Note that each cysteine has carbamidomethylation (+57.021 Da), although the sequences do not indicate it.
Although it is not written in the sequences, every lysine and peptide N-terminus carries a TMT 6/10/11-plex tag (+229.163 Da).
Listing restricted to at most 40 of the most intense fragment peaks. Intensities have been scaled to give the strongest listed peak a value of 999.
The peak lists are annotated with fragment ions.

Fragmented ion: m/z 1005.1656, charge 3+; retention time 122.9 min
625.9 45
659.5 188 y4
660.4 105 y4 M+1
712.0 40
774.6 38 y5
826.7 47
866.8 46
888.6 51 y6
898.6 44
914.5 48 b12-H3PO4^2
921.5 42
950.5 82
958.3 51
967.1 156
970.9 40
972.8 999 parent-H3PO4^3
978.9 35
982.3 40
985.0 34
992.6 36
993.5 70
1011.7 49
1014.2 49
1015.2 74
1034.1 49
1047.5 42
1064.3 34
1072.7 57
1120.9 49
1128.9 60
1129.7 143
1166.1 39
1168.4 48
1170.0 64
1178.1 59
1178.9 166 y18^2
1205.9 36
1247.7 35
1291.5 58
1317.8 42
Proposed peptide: KAVS[Phospho]MHEVNMEMAENDPVSK - high, 90%
Formula: C116[13C]12H213N29[15N]3O42PS3; Precursor mass error: +0.7 ppm; Intensity explained: 47%; Cleavages seen: 4 of 19; Measured neutral mass: 3012.475 Da; Residues whose order the peaks leave open: K1-A2, V3-E14, P17-K20

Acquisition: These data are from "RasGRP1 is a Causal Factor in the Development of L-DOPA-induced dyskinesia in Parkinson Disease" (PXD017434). organism=Mus musculus. Proteins were digested with trypsin. Setup: Orbitrap Fusion, CID. MS2 resolution: low (0.5 m/z tolerance).